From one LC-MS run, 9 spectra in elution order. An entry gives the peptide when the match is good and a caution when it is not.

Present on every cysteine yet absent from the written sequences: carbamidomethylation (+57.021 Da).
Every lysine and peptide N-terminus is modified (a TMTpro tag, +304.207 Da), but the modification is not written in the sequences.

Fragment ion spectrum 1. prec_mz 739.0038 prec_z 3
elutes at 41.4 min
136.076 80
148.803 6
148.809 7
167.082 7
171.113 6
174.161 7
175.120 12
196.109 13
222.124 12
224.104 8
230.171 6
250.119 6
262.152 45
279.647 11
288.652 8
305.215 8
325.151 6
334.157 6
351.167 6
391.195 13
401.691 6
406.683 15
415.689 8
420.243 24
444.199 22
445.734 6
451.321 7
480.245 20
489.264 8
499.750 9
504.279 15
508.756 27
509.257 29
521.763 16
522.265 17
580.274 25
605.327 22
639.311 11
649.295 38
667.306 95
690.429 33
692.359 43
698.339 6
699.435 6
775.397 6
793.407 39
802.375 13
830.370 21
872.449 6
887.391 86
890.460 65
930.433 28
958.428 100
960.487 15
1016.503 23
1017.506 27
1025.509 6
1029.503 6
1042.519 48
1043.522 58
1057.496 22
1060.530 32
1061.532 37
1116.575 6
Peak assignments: {"y1": 175.120, "y2": 262.152, "y3": 391.195, "y4": 504.279, "y5": 605.327, "y6": 692.359, "y7": 793.407, "y8": 890.460, "y8^2+": 445.734, "b1": 420.243, "b2": 580.274, "b3": 667.306, "b4": 830.370, "b5": 887.391, "b6": 958.428, "b7": 1057.496, "y7-H2O": 775.397, "y8-H2O": 872.449, "y9-H3PO4^2+": 480.245, "y10-H3PO4": 1060.530, "b3-H2O": 649.295, "a3": 639.311, "a4": 802.375, "a6": 930.433, "a7": 1029.503, "int(AV)": 171.113, "immonium Y": 136.076, "intact tag": 305.215, "y10-H3PO4 isotope": 1061.532}
Assignment: DCSYGAVTS[+79.9663]PTSTLESR
Chance of being right: 98%
Modifications: phosphorylation on S9
Explained intensity: 65%
Protein match: Protein TANC2 (Tanc2, A2A690)

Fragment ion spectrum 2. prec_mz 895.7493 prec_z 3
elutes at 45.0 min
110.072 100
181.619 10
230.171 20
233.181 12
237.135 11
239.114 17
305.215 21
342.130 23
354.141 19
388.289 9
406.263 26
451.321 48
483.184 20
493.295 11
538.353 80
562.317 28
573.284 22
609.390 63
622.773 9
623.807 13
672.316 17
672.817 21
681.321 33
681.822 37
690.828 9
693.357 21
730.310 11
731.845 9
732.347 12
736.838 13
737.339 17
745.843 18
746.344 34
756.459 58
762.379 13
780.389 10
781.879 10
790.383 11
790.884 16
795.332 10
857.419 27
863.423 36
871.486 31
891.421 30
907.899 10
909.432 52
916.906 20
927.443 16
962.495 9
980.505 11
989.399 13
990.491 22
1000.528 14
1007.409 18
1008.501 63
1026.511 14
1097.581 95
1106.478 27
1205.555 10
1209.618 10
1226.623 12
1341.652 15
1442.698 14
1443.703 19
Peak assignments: {"y1": 451.321, "y2": 538.353, "y3": 609.390, "y4": 756.459, "y5": 871.486, "y6": 1000.528, "y7": 1097.581, "y8": 1226.623, "y9": 1341.652, "y10": 1442.698, "y11^2+": 790.383, "b1": 406.263, "b2": 493.295, "b6": 1007.409, "b7": 1106.478, "b10^2+": 730.310, "b3-H3PO4": 562.317, "b4-H3PO4": 693.357, "b5-H3PO4": 780.389, "b6-H3PO4": 909.432, "b6-H2O": 989.399, "b7-H3PO4": 1008.501, "b8-H3PO4^2+": 573.284, "b9-H3PO4^2+": 623.807, "b10-H3PO4^2+": 681.321, "b11-H3PO4^2+": 745.843, "int(VH)": 237.135, "int(HT)": 239.114, "int(DEP)": 342.130, "int(HTD)": 354.141, "int(HTDE)": 483.184, "immonium H": 110.072, "intact tag": 305.215, "b10-H3PO4^2+ isotope": 681.822, "y11^2+ isotope": 790.884, "y10 isotope": 1443.703}
Assignment: TSS[+79.9663]MSEVHTDEPEDFASK
Chance of being right: 90%
Modifications: phosphorylation on S3
Explained intensity: 71%
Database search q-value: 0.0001
Protein match: Sodium/calcium exchanger 3 (Slc8a3, S4R2P9)

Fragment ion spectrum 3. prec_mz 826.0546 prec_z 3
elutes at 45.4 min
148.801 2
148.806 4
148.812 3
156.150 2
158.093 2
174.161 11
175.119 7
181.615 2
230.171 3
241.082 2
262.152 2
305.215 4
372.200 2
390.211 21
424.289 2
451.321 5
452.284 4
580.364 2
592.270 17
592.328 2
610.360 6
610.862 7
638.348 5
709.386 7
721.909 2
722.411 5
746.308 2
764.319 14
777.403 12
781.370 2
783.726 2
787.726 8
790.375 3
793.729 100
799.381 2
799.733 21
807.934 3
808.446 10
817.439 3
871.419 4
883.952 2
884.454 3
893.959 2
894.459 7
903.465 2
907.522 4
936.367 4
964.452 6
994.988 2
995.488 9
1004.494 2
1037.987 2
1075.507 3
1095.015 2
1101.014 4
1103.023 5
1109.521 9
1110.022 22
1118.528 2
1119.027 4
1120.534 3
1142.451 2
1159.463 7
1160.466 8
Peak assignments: {"y1": 175.119, "y2": 262.152, "y3": 390.211, "y5": 592.270, "y7": 764.319, "y9": 936.367, "b1": 452.284, "b3": 638.348, "b4": 709.386, "b6": 907.522, "b9^2+": 610.360, "y1-NH3": 158.093, "y3-H2O": 372.200, "y7-H2O": 746.308, "y12-H3PO4": 1159.463, "b12-H3PO4^2+": 721.909, "b14-H3PO4^2+": 807.934, "b16-H3PO4^2+": 893.959, "b18-H3PO4^2+": 994.988, "a1": 424.289, "intact tag": 305.215, "b9^2+ isotope": 610.862, "y12-H3PO4 isotope": 1160.466}
Assignment: FGEAVVVGRPGS[+79.9663]GDGDSDQSR
Chance of being right: 99%
Modifications: phosphorylation on S12
Explained intensity: 31%
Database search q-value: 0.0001
Protein match: Voltage-dependent R-type calcium channel subunit alpha-1E (Cacna1e, Q61290)

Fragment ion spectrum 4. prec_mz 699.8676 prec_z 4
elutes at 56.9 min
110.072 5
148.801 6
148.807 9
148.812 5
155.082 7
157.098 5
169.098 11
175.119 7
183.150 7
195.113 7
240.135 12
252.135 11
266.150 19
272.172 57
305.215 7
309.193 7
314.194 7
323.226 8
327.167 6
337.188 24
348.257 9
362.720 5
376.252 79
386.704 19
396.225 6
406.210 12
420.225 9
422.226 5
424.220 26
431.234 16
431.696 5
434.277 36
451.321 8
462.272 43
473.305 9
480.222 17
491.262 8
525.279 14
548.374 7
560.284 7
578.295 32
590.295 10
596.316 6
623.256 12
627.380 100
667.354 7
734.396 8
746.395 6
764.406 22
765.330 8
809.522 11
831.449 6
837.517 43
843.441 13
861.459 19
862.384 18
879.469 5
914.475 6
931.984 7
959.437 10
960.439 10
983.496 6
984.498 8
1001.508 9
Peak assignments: {"y1": 175.119, "y2": 272.172, "y5": 623.256, "y7": 765.330, "y8": 862.384, "y8^2+": 431.696, "y9": 959.437, "y9^2+": 480.222, "b1": 376.252, "b2": 473.305, "b4": 627.380, "b6": 837.517, "y5-H3PO4": 525.279, "y6-H3PO4": 596.316, "y7-H3PO4": 667.354, "y8-H3PO4": 764.406, "y9-H3PO4": 861.459, "y9-H3PO4^2+": 431.234, "a1": 348.257, "a6": 809.522, "int(PG)": 155.082, "int(PA)": 169.098, "int(PP)": 195.113, "int(PAA)": 240.135, "int(PPG)": 252.135, "int(PPA)": 266.150, "int(PAAS)": 327.167, "int(PPAA)": 337.188, "int(PGPPA)": 420.225, "int(PPAAS)": 424.220, "int(PPGPL)": 462.272, "int(PGPPAA)": 491.262, "intact tag": 305.215, "y9 isotope": 960.439}
Assignment: APPGPLPPAASPGPPAASPPAAPSS[+79.9663]PR
Chance of being right: 80%
Also possible: APPGPLPPAASPGPPAASPPAAPS[+79.9663]SPR - 10%
Positional isomers that this scan does not fully resolve.
Protein match: Potassium/sodium hyperpolarization-activated cyclic nucleotide-gated channel 2 (Hcn2, O88703)

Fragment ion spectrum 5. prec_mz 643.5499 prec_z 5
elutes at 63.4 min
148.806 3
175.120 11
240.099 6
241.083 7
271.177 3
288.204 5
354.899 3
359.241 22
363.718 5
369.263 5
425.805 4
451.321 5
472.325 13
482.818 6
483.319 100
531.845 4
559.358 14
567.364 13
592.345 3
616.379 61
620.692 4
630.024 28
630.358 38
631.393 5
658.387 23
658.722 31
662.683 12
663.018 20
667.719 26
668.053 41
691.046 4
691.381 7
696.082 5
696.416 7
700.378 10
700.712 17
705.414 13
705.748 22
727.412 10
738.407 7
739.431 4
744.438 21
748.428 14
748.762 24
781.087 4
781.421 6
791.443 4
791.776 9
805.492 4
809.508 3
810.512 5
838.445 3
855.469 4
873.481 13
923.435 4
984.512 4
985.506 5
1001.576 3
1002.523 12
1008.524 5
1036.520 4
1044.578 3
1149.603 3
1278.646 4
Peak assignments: {"y1": 175.120, "y2": 288.204, "y3": 359.241, "y4": 472.325, "y5": 559.358, "y6": 616.379, "y7": 744.438, "y8": 873.481, "y9": 1002.523, "b1^2+": 369.263, "b2^2+": 425.805, "b3^2+": 483.319, "b4^2+": 531.845, "b5^2+": 567.364, "b6^2+": 631.393, "b12^3+": 662.683, "b13^3+": 700.378, "b15^3+": 781.087, "y2-NH3": 271.177, "y7-NH3": 727.412, "y7-H2O^2+": 363.718, "y8-H2O": 855.469, "y9-H2O": 984.512, "y9-NH3": 985.506, "b12^3+ isotope": 663.018, "b13^3+ isotope": 700.712, "b15^3+ isotope": 781.421}
Assignment: KLDPAQSAS[+79.9663]RENLLEEQGSIALR
Chance of being right: 50%
Also possible: KLDPAQS[+79.9663]ASRENLLEEQGSIALR - 50%
Positional isomers that this scan does not fully resolve.
Protein match: Spectrin alpha chain, non-erythrocytic 1 (Sptan1, P16546)

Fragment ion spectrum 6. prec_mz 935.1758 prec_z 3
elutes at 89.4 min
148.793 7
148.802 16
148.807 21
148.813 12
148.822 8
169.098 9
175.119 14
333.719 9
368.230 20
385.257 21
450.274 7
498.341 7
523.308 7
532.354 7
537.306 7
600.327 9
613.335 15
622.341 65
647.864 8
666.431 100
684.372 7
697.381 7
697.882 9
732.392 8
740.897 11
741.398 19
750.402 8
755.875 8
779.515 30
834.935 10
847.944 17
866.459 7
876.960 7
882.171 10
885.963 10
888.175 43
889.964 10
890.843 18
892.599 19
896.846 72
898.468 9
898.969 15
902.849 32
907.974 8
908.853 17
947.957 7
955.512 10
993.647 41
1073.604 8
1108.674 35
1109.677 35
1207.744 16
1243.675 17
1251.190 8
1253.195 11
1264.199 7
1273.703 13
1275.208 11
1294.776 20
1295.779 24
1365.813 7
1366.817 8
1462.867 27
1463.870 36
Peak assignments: {"y1": 175.119, "y3": 385.257, "y4": 498.341, "y6": 666.431, "y6^2+": 333.719, "y7": 779.515, "y8": 892.599, "y9": 993.647, "y10": 1108.674, "y11": 1207.744, "y12": 1294.776, "y13": 1365.813, "y14": 1462.867, "b2": 532.354, "b6^2+": 450.274, "b8": 1073.604, "b8^2+": 537.306, "y3-NH3": 368.230, "b10-H3PO4": 1243.675, "b10-H3PO4^2+": 622.341, "b16-NH3^2+": 947.957, "int(PA)": 169.098, "y10 isotope": 1109.677, "y12 isotope": 1295.779, "y13 isotope": 1366.817, "y14 isotope": 1463.870}
Assignment: ARPAAQSSTS[+79.9663]PASVDTLLPALPLR
Chance of being right: 90%
Also possible: ARPAAQSST[+79.9663]SPASVDTLLPALPLR - 5%
Positional isomers that this scan does not fully resolve.
Modifications: phosphorylation on S10
Explained intensity: 53%
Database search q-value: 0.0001
Protein match: Centrosomal protein of 170 kDa protein B (Cep170b, Q80U49)

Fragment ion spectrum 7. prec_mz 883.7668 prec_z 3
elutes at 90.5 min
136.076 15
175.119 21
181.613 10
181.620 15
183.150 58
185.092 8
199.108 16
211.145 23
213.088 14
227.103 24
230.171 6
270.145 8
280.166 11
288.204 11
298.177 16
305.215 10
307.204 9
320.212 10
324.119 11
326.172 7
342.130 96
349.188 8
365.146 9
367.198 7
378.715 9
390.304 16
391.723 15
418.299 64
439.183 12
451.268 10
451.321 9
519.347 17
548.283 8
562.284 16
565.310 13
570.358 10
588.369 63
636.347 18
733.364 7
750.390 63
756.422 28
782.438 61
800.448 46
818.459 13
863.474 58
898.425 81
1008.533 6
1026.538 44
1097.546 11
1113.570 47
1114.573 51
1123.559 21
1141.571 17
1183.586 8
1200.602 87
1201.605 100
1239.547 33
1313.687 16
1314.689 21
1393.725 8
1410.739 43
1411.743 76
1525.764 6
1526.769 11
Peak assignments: {"y1": 175.119, "y2": 288.204, "y3": 451.268, "y4": 565.310, "y5": 636.347, "y6": 750.390, "y7": 863.474, "y8": 1026.538, "y9": 1113.570, "y10": 1200.602, "y11": 1313.687, "y12": 1410.739, "y13": 1525.764, "b1": 418.299, "b2": 519.347, "b5": 898.425, "b8": 1239.547, "y4-NH3": 548.283, "y6-NH3": 733.364, "y10-NH3": 1183.586, "y12-NH3": 1393.725, "b3-H3PO4": 588.369, "b5-H3PO4": 800.448, "b8-H3PO4": 1141.571, "a1": 390.304, "int(PL-CO)": 183.150, "int(PD-CO)": 185.092, "int(PE-CO)": 199.108, "int(PL)": 211.145, "int(PD)": 213.088, "int(PE)": 227.103, "int(PLS-H2O)": 280.166, "int(PLS)": 298.177, "int(DPE-H2O)": 324.119, "int(DPL)": 326.172, "int(DPE)": 342.130, "int(PDPE)": 439.183, "immonium Y": 136.076, "intact tag": 305.215, "y9 isotope": 1114.573, "y10 isotope": 1201.605, "y11 isotope": 1314.689, "y13 isotope": 1526.769}
Assignment: LTS[+79.9663]PDPEDPLSSYINANYIR
Chance of being right: 99%
Modifications: phosphorylation on S3
Explained intensity: 79%
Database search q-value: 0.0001
Protein match: Tyrosine-protein phosphatase non-receptor type 5 (Ptpn5, P54830)

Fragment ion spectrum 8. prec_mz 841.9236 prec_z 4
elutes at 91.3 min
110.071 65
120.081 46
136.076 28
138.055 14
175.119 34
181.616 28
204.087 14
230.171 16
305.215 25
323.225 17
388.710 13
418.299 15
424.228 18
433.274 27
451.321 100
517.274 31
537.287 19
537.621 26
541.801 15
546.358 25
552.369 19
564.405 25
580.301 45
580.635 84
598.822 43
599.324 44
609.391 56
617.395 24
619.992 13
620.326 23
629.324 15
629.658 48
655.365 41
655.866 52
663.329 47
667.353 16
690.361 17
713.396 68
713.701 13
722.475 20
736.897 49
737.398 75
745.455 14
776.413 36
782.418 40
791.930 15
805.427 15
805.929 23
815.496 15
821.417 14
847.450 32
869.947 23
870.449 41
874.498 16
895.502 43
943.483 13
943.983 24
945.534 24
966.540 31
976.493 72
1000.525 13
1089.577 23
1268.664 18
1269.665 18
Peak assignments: {"y1": 175.119, "y4": 517.274, "y6": 713.396, "b1": 433.274, "b2": 546.358, "b3": 617.395, "b4": 745.455, "b5": 874.498, "b6": 945.534, "b7^2+": 541.801, "b8^2+": 598.822, "b9^2+": 655.365, "b10^2+": 736.897, "b11^2+": 805.427, "b11^3+": 537.287, "b12^2+": 869.947, "b12^3+": 580.301, "b13^2+": 943.483, "b13^3+": 629.324, "y7-H3PO4": 782.418, "y8-H3PO4": 895.502, "y9-H3PO4": 966.540, "y12-H3PO4": 1268.664, "immonium H": 110.071, "immonium F": 120.081, "immonium Y": 136.076, "intact tag": 305.215, "b11^3+ isotope": 537.621, "b12^3+ isotope": 580.635, "b8^2+ isotope": 599.324, "b9^2+ isotope": 655.866, "b10^2+ isotope": 737.398, "b11^2+ isotope": 805.929, "b12^2+ isotope": 870.449, "b13^2+ isotope": 943.983, "y12-H3PO4 isotope": 1269.665}
Assignment: QLAQEAHNIYHEFLSSQALS[+79.9663]PVNIDR
Chance of being right: 99%
Modifications: phosphorylation on S20
Explained intensity: 62%
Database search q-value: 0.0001
Protein match: Regulator of G-protein signaling 14 (Rgs14, P97492)

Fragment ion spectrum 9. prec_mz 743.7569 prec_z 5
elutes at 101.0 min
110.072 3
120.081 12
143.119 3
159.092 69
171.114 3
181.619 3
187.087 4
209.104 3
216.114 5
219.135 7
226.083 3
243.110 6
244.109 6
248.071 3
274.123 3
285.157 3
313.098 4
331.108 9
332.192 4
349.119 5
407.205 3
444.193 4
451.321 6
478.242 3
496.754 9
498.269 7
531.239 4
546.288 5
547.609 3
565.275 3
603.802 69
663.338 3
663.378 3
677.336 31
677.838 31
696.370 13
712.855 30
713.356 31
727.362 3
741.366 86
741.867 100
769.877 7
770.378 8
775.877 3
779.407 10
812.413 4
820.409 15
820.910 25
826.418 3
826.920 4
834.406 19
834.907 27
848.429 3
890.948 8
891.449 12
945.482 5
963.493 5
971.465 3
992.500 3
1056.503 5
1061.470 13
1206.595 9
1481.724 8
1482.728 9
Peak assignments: {"y2": 219.135, "y5": 498.269, "y7": 696.370, "y10": 1061.470, "y10^2+": 531.239, "b3": 663.378, "b3^2+": 332.192, "b6": 992.500, "b6^2+": 496.754, "b7^2+": 546.288, "b8": 1206.595, "b8^2+": 603.802, "b9^2+": 677.336, "b10^2+": 712.855, "b11": 1481.724, "b11^2+": 741.366, "b12^2+": 834.406, "b13^2+": 890.948, "y8-H3PO4": 779.407, "y10-H3PO4": 963.493, "int(IG-CO)": 143.119, "int(IG)": 171.114, "int(HA)": 209.104, "int(GW-CO)": 216.114, "int(NQ)": 243.110, "int(GW)": 244.109, "int(CS)": 248.071, "int(LC)": 274.123, "int(GLN)": 285.157, "int(CST-H2O)": 331.108, "int(CST)": 349.119, "int(PTHA)": 407.205, "int(PTHAA)": 478.242, "int(PTHAAS)": 565.275, "immonium H": 110.072, "immonium F": 120.081, "immonium W": 159.092, "b9^2+ isotope": 677.838, "b10^2+ isotope": 713.356, "b11^2+ isotope": 741.867, "b12^2+ isotope": 834.907, "b13^2+ isotope": 891.449, "b11 isotope": 1482.728}
Assignment: RSDAEEVDFAGWLCSTIGLNQPST[+79.9663]PTHAASI
Chance of being right: 80%
Also possible: RSDAEEVDFAGWLCSTIGLNQPS[+79.9663]TPTHAASI - 5%
Positional isomers that this scan does not fully resolve.
Protein match: Dual specificity mitogen-activated protein kinase kinase 1 (Map2k1, P31938)

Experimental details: Organism: Mus musculus. Conditions of this sample: strain: C57BL/6J; material: substantia nigra; extract: phosphopeptide enrichment (Fe-NTA); method: TMTpro multiplex, Orbitrap LC-MS/MS; mixed conditions: alpha-synuclein monomer or preformed fibril injection, normoxia (21% oxygen) or hypoxia (11% oxygen). Proteins were digested with trypsin. Fragmentation mode: HCD.